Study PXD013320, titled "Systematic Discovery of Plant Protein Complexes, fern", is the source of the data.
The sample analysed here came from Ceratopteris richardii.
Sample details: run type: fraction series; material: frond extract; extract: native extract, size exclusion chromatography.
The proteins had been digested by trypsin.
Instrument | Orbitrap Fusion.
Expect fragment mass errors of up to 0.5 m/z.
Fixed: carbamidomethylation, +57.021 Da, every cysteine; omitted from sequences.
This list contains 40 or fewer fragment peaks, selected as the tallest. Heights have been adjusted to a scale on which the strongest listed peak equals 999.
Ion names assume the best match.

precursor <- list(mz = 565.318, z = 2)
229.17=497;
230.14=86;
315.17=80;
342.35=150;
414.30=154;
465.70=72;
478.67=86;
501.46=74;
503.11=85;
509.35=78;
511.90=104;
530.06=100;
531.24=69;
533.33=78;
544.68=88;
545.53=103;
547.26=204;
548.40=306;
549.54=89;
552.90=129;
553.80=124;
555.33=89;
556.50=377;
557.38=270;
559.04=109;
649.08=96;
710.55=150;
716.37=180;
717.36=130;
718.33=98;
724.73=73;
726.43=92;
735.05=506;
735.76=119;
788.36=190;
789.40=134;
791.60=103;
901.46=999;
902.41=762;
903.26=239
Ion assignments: {"901.46": "b9", "229.17": "y2", "556.50": "precursor-H2O²⁺", "788.36": "b8", "716.37": "y7", "414.30": "b4", "342.35": "y3", "315.17": "b3"}
Plausible peptides:
1. SNLVGM[+15.9949]GIIPL (prob. 0.99)
PTMs: oxidation on M6; Elemental formula: C50H88N12O15S; Theoretical neutral mass: 1128.6213 Da; Intensity explained: 35%; Cleavages seen: 4 of 10; Precursor neutral mass: 1128.621 Da; Stretches of unproven order: S1-L3, G5-I8, P10-L11